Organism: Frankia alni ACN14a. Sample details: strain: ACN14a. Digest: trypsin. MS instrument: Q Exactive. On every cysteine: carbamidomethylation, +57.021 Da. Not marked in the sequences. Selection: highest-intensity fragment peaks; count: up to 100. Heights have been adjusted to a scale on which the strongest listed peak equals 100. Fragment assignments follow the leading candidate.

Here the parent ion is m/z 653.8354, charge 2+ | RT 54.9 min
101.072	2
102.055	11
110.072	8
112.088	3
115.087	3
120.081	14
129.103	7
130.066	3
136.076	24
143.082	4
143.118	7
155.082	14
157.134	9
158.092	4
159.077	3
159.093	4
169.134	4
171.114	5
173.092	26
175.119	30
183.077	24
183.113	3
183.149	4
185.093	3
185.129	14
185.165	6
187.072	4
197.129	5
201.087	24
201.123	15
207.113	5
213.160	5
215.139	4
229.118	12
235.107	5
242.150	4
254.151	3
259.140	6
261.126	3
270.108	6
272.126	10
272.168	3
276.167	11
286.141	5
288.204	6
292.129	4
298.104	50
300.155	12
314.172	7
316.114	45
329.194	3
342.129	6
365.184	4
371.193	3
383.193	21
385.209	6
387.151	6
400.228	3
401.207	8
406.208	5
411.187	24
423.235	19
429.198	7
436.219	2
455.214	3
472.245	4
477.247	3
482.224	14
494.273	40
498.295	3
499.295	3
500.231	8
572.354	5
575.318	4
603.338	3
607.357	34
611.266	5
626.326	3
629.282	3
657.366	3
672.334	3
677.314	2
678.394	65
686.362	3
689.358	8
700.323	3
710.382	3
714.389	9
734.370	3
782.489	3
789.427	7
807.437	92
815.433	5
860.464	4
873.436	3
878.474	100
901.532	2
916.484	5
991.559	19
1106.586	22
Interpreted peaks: a1 102.055, Imm-R-NH3 112.088, Imm-F 120.081, internal-LA-CO 157.134, y1-NH3 158.092, internal-AD-CO 159.077, a2 173.092, y1 175.119, b2-H2O 183.077, internal-LA 185.129, internal-AD 187.072, b2 201.087, internal-DL-CO 201.123, internal-DL 229.118, y2-NH3 259.140, internal-AEA 272.126, y2 276.167, b3-H2O 298.104, internal-ADL 300.155, internal-LAE 314.172, b3 316.114, internal-ADLA 371.193, internal-LAEA 385.209, a4 401.207, y3-NH3 406.208, b4-H2O 411.187, y3 423.235, b4 429.198, a5 472.245, y4-NH3 477.247, b5-H2O 482.224, y4 494.273, b5 500.231, y5 607.357, b6-H2O 611.266, b6 629.282, y6 678.394, y7-H2O 789.427, y7 807.437, y8-H2O 860.464, y8 878.474, y9 991.559, y10 1106.586
Proposed peptides:
  EADLAEALAFTR (confidence 0.99)
PTMs: none; Elemental formula: C57H91N15O20; Error: -0.2 ppm; Intensity explained: 75%; Bonds covered: 10 of 11; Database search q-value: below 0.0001; Species: Frankia alni; Measured neutral mass: 1305.656 Da; Stretches of unproven order: E1-A2